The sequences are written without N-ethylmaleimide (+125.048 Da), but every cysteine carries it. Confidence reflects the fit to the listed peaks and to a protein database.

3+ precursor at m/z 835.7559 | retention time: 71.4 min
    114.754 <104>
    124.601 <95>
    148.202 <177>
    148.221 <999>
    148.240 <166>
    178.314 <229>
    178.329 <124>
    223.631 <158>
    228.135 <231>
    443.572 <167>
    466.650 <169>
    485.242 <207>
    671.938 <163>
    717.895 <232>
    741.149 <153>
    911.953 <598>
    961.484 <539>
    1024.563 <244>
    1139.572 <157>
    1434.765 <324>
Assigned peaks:
911.95 → y17++
961.48 → y18++
1434.77 → y13
1024.56 → y9
717.90 → y13++
228.14 → b2
485.24 → b4
1139.57 → y21++
Rank 1: VQQEVVGDDTPALESVLQADVHR, probability 0.90
PTMs: none
Precursor mass error: -1.9 ppm
Intensity explained: 48%
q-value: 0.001
Specificity: one end was not made by the enzyme

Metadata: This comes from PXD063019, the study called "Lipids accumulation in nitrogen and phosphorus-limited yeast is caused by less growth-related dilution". The study's record names Yarrowia lipolytica and Rhodotorula toruloides. The sample: strain: IFO0880; material: cells; method: label-free data-dependent acquisition, Orbitrap Fusion Lumos. Digested with trypsin. Fragmentation method: HCD.